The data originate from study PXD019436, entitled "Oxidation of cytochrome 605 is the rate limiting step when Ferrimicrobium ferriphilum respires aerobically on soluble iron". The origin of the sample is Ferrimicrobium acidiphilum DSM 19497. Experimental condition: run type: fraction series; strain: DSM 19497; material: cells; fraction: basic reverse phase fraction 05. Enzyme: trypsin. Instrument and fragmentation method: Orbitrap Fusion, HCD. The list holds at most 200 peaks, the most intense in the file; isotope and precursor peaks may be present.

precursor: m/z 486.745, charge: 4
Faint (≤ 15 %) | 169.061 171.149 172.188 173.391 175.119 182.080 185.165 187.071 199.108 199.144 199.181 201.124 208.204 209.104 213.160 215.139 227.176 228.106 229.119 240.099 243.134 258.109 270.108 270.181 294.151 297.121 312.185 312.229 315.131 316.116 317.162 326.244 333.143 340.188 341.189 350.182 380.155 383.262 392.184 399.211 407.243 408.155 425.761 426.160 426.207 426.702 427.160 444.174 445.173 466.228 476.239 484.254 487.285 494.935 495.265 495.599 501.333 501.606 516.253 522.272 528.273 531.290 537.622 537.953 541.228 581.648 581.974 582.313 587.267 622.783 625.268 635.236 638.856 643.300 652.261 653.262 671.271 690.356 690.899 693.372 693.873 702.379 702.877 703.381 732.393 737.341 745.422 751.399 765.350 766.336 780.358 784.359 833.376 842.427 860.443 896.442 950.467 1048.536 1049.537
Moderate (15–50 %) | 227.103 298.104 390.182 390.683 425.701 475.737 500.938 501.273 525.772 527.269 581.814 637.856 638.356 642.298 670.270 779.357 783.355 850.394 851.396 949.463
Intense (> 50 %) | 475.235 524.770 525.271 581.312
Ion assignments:
y9 2+: 524.770
y9 2+ M+1: 525.271
y8 2+: 475.235
y10 2+: 581.312
y7 2+: 425.701
y11 2+: 637.856
y7: 850.394
y11 2+ M+1: 638.356
y6 2+: 390.182
y10 2+ M+1: 581.814
y8 2+ M+1: 475.737
y5: 642.298
y6: 779.357
b6: 670.270
int. PE: 227.103
y13 3+ M+1: 501.273
y8: 949.463
y13 3+: 500.938
b7: 783.355
y7 M+1: 851.396
y6 2+ M+1: 390.683
b3-H2O: 298.104
y4: 527.269
y9 2+ M+2: 525.772
y10 2+ M+2: 582.313
b4: 444.174
y11 2+ M+2: 638.856
b6-H2O: 652.261
y6 M+1: 780.358
y12 2+: 702.379
b4-H2O: 426.160
int. GEQ: 315.131
int. PE-CO: 199.108
int. PEL: 340.188
y8 M+1: 950.467
b7-H2O: 765.350
b7 M+1: 784.359
int. IV: 213.160
int. VV-CO: 171.149
y5 M+1: 643.300
y1: 175.119
y13 3+ M+2: 501.606
y12 2+ M+1: 702.877
int. LI-CO: 199.181
int. LI: 227.176
int. IV-CO: 185.165
b6 M+1: 671.271
y9 M+1: 1049.537
y9: 1048.536
int. VV: 199.144
int. EQ-H2O: 240.099
b5: 541.228
y12-H2O 2+: 693.372
int. LIV: 326.244
y8 2+ M+2: 476.239
b8: 896.442
y9 3+: 350.182
b2-H2O: 169.061
b6-H2O M+1: 653.262
int. GEQ-H2O: 297.121
y12 2+ M+2: 703.381
y3: 399.211
y12-H2O 2+ M+1: 693.873
y4 M+1: 528.273
b3: 316.116
b4 M+1: 445.173
int. EQ: 258.109
y7-NH3: 833.376
b4-H2O M+1: 427.160
b2: 187.071
int. IVV: 312.229
int. EL: 243.134
int. PEL M+1: 341.189
int. VVAH: 407.243
y8 3+: 317.162
y9-NH3 2+: 516.253
int. EL-CO: 215.139
y8-H2O 2+: 466.228
int. VVA: 270.181
int. PE M+1: 228.106
int. AH: 209.104
y5-NH3: 625.268
Rank 1: EGEQPELIVVAHDQSHR
P(correct): 99%
Modified residues: none
Bond coverage: 14 of 16
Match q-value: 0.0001
Species: Ferrimicrobium acidiphilum
Observed mass: 1942.951 Da